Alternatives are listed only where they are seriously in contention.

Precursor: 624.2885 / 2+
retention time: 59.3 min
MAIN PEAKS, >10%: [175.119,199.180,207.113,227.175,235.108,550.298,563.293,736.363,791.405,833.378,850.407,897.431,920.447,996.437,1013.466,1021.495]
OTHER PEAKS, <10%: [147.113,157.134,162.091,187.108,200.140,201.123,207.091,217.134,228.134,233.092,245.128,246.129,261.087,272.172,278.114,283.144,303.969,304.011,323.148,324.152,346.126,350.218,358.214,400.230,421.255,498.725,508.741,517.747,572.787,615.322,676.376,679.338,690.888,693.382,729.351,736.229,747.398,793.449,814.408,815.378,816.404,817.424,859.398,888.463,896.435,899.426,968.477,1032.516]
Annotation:
  175.119 y1 +R
  421.255 y3 +FV
  550.298 y4 +E
  679.338 y5 +E
  736.363 y6 +G
  850.407 y7 +N
  1013.466 y8 +Y
  235.108 b2 +SF
  833.378 y7-NH3
  996.437 y8-NH3
  498.725 y8-NH3^2
  207.113 a2
  278.114 YN internal
Ranking:
1. SFYNGEEFVR: 99%
Modifications: none
Formula: C57H78N14O18
Error: +0.5 ppm
Backbone bonds with an ion: 7 of 9
Order not fixed by the main ion series: S1-F2, F8-V9
Apparently also in the isolation window: LLTEDIYQPR/2 at m/z 624.34, with b2 227.175, y2 272.172, y3 400.230, y4 563.293, y5 676.376, y6 791.405, y7 920.447, y8 1021.495

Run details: Derived from Bos taurus. Conditions of this sample: material: hypothalamic arcuate nucleus. The proteins were cleaved with trypsin. Instrument = Q Exactive HF; fragmentation = HCD.